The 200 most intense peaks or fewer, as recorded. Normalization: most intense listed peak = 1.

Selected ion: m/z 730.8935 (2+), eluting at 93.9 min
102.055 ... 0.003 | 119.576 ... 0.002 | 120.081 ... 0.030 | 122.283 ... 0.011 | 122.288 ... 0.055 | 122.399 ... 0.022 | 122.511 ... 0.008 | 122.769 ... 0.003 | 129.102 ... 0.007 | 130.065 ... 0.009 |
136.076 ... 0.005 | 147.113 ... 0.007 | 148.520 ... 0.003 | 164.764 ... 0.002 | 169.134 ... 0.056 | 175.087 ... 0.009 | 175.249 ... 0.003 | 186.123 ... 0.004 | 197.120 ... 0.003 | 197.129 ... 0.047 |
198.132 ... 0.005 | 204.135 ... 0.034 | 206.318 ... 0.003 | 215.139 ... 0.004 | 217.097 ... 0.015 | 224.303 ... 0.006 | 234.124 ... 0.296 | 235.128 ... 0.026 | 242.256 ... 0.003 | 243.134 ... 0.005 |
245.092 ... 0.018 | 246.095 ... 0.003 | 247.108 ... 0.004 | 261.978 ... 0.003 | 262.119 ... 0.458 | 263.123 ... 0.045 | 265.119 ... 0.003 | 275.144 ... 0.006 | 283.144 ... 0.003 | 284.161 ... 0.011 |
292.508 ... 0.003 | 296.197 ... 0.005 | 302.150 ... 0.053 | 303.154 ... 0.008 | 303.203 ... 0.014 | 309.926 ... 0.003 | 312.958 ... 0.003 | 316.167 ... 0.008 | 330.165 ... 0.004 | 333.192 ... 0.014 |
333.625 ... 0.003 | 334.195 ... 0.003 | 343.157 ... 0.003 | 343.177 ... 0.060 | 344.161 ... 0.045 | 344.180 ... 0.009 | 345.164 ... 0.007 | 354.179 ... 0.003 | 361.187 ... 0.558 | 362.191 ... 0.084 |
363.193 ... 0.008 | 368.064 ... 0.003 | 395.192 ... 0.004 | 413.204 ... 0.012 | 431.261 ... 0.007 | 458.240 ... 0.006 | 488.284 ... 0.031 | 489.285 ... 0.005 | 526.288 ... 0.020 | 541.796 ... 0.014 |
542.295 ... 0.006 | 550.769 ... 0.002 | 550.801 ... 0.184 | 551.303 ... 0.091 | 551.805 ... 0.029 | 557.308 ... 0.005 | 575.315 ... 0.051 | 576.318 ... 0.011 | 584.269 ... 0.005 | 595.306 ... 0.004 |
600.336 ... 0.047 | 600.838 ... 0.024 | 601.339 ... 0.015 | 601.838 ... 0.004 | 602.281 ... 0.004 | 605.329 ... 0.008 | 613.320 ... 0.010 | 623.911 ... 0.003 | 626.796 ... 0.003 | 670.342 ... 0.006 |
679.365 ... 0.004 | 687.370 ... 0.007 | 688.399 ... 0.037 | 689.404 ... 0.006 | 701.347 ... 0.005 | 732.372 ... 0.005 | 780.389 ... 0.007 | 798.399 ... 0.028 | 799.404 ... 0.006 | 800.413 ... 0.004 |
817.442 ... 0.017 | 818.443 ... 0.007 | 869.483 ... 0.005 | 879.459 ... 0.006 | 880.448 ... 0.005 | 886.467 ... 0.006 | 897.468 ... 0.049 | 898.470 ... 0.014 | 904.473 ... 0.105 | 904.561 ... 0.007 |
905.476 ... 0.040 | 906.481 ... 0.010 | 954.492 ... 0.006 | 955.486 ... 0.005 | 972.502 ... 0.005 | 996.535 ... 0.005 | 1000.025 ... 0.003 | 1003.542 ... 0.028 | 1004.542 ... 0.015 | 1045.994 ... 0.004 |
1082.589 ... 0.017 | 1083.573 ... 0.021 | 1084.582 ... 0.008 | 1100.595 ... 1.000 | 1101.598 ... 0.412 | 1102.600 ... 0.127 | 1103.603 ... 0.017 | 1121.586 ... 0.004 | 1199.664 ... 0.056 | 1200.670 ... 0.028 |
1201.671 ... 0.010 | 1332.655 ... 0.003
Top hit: NFVPVSELSGQVGK
How sure: very high
Also possible: nothing close
Mods: none
Calculated monoisotopic mass: 1459.7671 Da
Mass error: +3.7 ppm
Intensity explained: 90%
Backbone bonds with an ion: 12 of 13
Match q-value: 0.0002
What each peak is:
1100.595  y11
361.187  b3
262.119  b2
1101.598  y11 isotope
234.124  a2
550.801  y11++
1102.600  y11 2nd isotope
904.473  y9
551.303  y11++ isotope
362.191  b3 isotope
343.177  b3-H2O
169.134  internal VP-CO
1199.664  y12
575.315  y6
197.129  internal VP
600.336  y12++
344.161  b3-NH3
263.123  b2 isotope
905.476  y9 isotope
688.399  y7
204.135  y2
488.284  y5
120.081  F immonium
551.805  y11++ 2nd isotope
1200.670  y12 isotope
1003.542  y10
235.128  a2 isotope
600.838  y12++ isotope
1083.573  y11-NH3
526.288  internal PVSEL
245.092  b2-NH3
817.442  y8
1103.603  y11 3rd isotope
1082.589  y11-H2O
1004.542  y10 isotope
601.339  y12++ 2nd isotope
303.203  y3
333.192  a3
541.796  y11-H2O++
413.204  internal PVSE
576.318  y6 isotope
284.161  internal PVS
1201.671  y12 2nd isotope
613.320  internal PVSELS
906.481  y9 2nd isotope
344.180  b3-H2O isotope
363.193  b3 2nd isotope
1084.582  y11-NH3 isotope
129.102  y1-H2O
147.113  y1
431.261  y4
345.164  b3-NH3 isotope
818.443  y8 isotope
458.240  b4
886.467  b8
689.404  y7 isotope
542.295  y11-H2O++ isotope
489.285  y5 isotope
198.132  internal VP isotope
296.197  internal VPV
243.134  internal EL
557.308  b5
215.139  internal EL-CO
186.123  y2-H2O
330.165  internal SEL
601.838  y12++ 3rd isotope
102.055  E immonium
246.095  b2-NH3 isotope
334.195  a3 isotope

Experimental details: The analysed material came from Drosophila melanogaster. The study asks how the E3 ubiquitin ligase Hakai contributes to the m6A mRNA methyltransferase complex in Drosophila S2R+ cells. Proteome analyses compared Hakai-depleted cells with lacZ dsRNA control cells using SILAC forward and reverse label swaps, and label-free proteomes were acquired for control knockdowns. Digestion of the proteins employed trypsin. For these measurements the instrument was Q Exactive Plus and fragmentation was done by HCD.